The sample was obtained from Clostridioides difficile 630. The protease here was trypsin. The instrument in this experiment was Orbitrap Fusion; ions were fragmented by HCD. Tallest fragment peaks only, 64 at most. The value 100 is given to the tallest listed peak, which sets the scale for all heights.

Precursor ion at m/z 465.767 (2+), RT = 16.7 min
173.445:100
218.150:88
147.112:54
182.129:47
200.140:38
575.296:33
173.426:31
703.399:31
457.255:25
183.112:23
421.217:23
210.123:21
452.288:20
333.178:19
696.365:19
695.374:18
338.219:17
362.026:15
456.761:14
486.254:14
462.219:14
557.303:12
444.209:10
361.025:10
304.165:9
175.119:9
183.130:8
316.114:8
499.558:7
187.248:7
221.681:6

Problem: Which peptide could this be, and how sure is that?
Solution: QVKIEDAK
Est. probability: 99%

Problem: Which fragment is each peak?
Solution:
218.150: y2
147.112: y1
200.140: a2
575.296: y5
703.399: y6
457.255: prec-NH3^2+
210.123: b2-H2O
452.288: b4-NH3
333.178: y3
695.374: b6-H2O
338.219: b3-H2O
456.761: prec-H2O^2+
486.254: int. KIED
462.219: y4
444.209: y4-H2O
316.114: int. EDA

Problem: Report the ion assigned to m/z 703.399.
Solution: Peak at m/z 703.399, assigned y6: the last 6 residues (KIEDAK), charge 1+.

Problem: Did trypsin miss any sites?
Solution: 1; cleavage was missed after K3.

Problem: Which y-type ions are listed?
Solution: y1, y2, y3, y4, y5 and y6.

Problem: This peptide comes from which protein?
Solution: Electron transfer flavoprotein subunit alpha (etfA3, Q18AQ5), residues 203 to 210.